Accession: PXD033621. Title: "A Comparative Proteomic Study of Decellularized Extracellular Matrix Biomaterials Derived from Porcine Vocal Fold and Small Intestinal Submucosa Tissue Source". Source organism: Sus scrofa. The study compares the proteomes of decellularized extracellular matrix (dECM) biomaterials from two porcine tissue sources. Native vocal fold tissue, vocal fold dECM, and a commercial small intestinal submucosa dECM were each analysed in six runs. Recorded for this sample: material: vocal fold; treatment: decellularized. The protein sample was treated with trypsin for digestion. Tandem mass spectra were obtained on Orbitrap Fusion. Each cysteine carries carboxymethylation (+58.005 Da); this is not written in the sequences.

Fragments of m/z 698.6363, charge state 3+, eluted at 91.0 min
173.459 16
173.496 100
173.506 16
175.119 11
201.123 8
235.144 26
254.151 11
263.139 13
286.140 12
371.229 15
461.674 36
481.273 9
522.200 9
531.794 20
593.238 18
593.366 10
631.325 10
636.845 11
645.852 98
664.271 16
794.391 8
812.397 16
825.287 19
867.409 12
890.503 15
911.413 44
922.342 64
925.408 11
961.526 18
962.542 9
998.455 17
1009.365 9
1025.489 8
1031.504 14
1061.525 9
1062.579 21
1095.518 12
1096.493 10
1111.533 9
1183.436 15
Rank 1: YVVTWYVSSSPCAACADR
Assignment confidence: secure, 99%
Modified residues: only the fixed ones; Calculated mass: 2092.8870 Da; Cleavages seen: 10 of 17; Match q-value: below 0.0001; Measured neutral mass: 2092.887 Da
Assigned peaks:
173.459 16 n/a
173.496 100 n/a
173.506 16 n/a
175.119 11 y1
201.123 8 n/a
235.144 26 a2
254.151 11 n/a
263.139 13 b2
286.140 12 n/a
371.229 15 n/a
461.674 36 y8++
481.273 9 n/a
522.200 9 y4
531.794 20 n/a
593.238 18 y5
593.366 10 n/a
631.325 10 b5-H2O
636.845 11 n/a
645.852 98 n/a
664.271 16 y6
794.391 8 b6-H2O
812.397 16 b6
825.287 19 y7
867.409 12 n/a
890.503 15 n/a
911.413 44 n/a
922.342 64 y8
925.408 11 n/a
961.526 18 n/a
962.542 9 n/a
998.455 17 n/a
1009.365 9 y9
1025.489 8 n/a
1031.504 14 n/a
1061.525 9 n/a
1062.579 21 n/a
1095.518 12 n/a
1096.493 10 n/a
1111.533 9 n/a
1183.436 15 y11